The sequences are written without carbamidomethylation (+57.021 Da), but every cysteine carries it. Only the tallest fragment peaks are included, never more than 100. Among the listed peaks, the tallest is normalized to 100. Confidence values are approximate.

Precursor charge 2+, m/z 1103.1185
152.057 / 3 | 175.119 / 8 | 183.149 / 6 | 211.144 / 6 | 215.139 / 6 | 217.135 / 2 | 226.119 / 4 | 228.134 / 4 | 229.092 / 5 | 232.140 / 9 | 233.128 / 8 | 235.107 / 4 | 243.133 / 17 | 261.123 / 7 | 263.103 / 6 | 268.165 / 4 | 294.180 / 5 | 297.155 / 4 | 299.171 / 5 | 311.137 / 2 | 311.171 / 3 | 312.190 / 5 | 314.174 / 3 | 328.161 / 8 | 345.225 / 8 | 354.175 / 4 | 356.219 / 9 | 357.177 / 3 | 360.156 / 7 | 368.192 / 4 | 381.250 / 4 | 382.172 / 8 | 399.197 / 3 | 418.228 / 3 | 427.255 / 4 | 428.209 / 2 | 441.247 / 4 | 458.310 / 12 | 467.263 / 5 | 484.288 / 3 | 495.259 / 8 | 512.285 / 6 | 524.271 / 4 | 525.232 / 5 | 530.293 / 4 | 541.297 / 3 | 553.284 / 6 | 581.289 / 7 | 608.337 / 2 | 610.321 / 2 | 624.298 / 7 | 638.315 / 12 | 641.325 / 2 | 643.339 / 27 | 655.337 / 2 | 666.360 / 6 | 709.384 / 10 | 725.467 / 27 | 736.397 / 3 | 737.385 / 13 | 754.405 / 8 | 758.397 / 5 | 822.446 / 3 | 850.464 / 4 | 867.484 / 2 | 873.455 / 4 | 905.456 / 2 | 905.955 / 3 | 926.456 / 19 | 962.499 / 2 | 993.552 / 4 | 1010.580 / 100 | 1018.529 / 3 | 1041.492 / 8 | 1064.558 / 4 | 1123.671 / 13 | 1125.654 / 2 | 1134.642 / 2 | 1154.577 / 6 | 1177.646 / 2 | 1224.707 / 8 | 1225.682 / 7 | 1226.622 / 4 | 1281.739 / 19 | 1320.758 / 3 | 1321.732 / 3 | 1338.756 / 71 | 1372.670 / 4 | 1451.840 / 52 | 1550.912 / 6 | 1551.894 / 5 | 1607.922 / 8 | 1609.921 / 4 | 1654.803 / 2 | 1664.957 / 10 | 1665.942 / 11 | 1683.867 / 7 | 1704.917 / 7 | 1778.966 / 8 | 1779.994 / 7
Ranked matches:
  LELANGGVIGGTIPGMPAVLLGR (confidence 90%)
PTMs: none; Elemental formula: C98H169N27O28S; Theoretical neutral mass: 2204.2351 Da; Matched intensity: 65%; Backbone bonds with an ion: 17 of 22; Protein's organism: Ruegeria pomeroyi; Precursor neutral mass: 2204.222 Da; Residues the ladder does not order: L1-E2, P14-M16, P17-V19
Peaks accounted for: 1010.58 is y10, 1338.76 is y14, 1451.84 is y15, 725.47 is y7, 1281.74 is y13, 243.13 is b2, 1123.67 is y11, 737.39 is b8-17, 638.32 is b7-17, 458.31 is y4, 1664.96 is y18, 356.22 is b3, 232.14 is y2, 175.12 is y1, 1607.92 is y17, 345.23 is y3, 1224.71 is y12, 328.16 is int(NGGV), 1778.97 is y19, 754.41 is b8, 581.29 is b6-17, 1550.91 is y16, 553.28 is int(PGMPAV), 215.14 is a2, 183.15 is int(IP-28), 211.14 is int(IP), 299.17 is int(LAN), 312.19 is int(TIP), 294.18 is int(TIP-18), 229.09 is int(NGG), 993.55 is y10-17, 268.17 is int(IPG), 850.46 is b9-17, 228.13 is int(IGG), 427.26 is b4, 524.27 is b5-17, 1064.56 is b12-18, 381.25 is int(PAVL), 736.40 is b8-18, 541.30 is b5, 1321.73 is y14-17, 314.17 is int(ELA), 1320.76 is y14-18, 655.34 is b7, 867.48 is b9, 1177.65 is b13-18
Looks chimeric with: DFPYPLTFALDPADPQAAEK (2+, m/z 1103.53): 263.10 is b2, 360.16 is b3, 418.23 is y4, 643.34 is y6, 926.46 is y9, 1372.67 is y13, 1683.87 is y16

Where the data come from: The study covers Alteromonas macleodii and Ruegeria pomeroyi DSS-3. Peptides were generated by digestion with trypsin. The mass spectrometer used for acquisition was Orbitrap Fusion.